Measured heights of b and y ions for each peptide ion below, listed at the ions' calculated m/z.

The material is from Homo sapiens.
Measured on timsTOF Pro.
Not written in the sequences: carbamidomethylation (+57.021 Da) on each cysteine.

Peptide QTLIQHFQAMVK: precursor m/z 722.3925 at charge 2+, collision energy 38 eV
230.11	69	b2
246.18	65	y2
343.20	82	b3
377.22	80	y3
448.26	19	y4
456.28	19	b4
576.32	52	y5
584.34	21	b5
721.40	16	b6
723.39	100	y6
860.44	70	y7
868.47	64	b7
988.50	51	y8
996.53	7	b8
1067.56	32	b9
1101.59	29	y9
1198.60	8	b10
1214.67	37	y10
1297.67	8	b11

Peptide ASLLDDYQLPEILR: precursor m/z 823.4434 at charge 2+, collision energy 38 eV
272.16	21	b3
288.20	25	y2
385.24	10	b4
401.29	3	y3
500.27	15	b5
530.33	6	y4
615.30	12	b6
627.38	100	y5
740.47	22	y6
778.36	3	b7
868.53	14	y7
906.42	15	b8
1019.50	7	b9
1031.59	11	y8
1146.62	6	y9
1261.64	9	y10
1374.73	6	y11
1487.81	12	y12

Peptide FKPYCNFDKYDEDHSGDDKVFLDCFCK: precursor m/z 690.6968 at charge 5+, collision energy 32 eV
276.17	83	b2
307.14	86	y2
373.22	40	b3
495.21	100	y7++
614.24	17	y4
682.31	28	b10++
729.27	30	y5
795.85	100	y13++
842.35	13	y6
861.86	44	b13++
921.89	28	y15++
989.42	64	y7
1043.93	13	y17++
1072.46	57	b8
1088.49	12	y8
1189.51	36	y19++

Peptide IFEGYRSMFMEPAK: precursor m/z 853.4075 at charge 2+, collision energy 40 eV
261.16	32	b2
390.20	7	b3
444.25	43	y4
766.39	27	b6
853.39	100	y7
853.42	36	b7
1096.53	32	y9
1316.61	6	y11
1445.66	22	y12
1559.70	30	b13

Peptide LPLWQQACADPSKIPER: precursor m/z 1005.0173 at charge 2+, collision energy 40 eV
401.21	40	y3
766.42	78	b6
826.48	90	y7
837.46	100	b7
1172.57	45	y10

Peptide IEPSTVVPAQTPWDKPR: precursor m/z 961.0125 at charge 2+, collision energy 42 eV
243.13	91	b2
400.27	80	y3
627.33	100	b6
726.40	91	b7
798.43	27	y6
1195.62	55	y10
1294.69	45	y11